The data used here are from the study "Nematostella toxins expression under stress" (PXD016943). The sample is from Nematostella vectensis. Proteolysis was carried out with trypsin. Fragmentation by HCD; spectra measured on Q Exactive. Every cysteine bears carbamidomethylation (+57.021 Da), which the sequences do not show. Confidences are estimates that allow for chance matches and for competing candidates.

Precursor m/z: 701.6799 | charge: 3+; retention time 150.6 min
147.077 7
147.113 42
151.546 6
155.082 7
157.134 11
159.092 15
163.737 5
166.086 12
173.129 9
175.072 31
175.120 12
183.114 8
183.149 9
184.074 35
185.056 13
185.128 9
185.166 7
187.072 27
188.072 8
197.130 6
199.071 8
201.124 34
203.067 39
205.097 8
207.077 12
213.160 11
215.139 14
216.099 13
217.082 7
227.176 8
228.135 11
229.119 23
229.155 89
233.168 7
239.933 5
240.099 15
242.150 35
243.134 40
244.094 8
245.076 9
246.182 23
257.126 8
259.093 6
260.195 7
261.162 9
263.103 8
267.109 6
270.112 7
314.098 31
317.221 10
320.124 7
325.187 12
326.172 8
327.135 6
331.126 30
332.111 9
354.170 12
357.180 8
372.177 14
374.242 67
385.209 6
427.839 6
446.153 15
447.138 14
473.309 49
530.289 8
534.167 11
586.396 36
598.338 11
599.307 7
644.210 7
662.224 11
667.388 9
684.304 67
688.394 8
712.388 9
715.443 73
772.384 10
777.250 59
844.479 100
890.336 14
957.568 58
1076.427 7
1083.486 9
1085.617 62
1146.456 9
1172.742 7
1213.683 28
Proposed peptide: DSEDSQDIQGALEELVGAVK
Confidence: very high
Mods: none | Molecular formula: C87H143N23O37 | Calculated monoisotopic mass: 2102.0015 Da | Precursor mass error: +7.8 ppm | Protein: FERM, RhoGEF and pleckstrin domain-containing protein 2 (NEMVEDRAFT_v1g216385, A7SRN5) | Protein positions: 863-882 | Taxon: Nematostella vectensis | Neutral mass: 2102.018 Da | Order not fixed by the main ion series: D1-S2, G10-A11
Ions assigned: y1 = 147.113, internal AL-CO = 157.134, a2 = 175.072, b2-H2O = 185.056, internal AL = 185.128, internal LV-CO = 185.166, internal SE-H2O = 199.071, internal DI-CO = 201.124, b2 = 203.067, internal LV = 213.160, internal LE-CO = 215.139, internal SQ = 216.099, internal SE = 217.082, internal VGA = 228.135, internal DI = 229.119, y2-NH3 = 229.155, internal IQ = 242.150, internal LE = 243.134, internal QD = 244.094, internal ED = 245.076, y2 = 246.182, internal QGA = 257.126, internal EE = 259.093, b3-H2O = 314.098, y3 = 317.221, internal DSQ = 331.126, b3 = 332.111, internal QDI = 357.180, internal LEE = 372.177, y4 = 374.242, internal DSQD = 446.153, b4 = 447.138, y5 = 473.309, b5 = 534.167, y6 = 586.396, y12-H2O^2 = 598.338, b6-H2O = 644.210, b6 = 662.224, y14-H2O^2 = 712.388, y7 = 715.443, b7 = 777.250, y8 = 844.479, b8 = 890.336, y9 = 957.568, y11 = 1085.617, b11 = 1146.456, y12 = 1213.683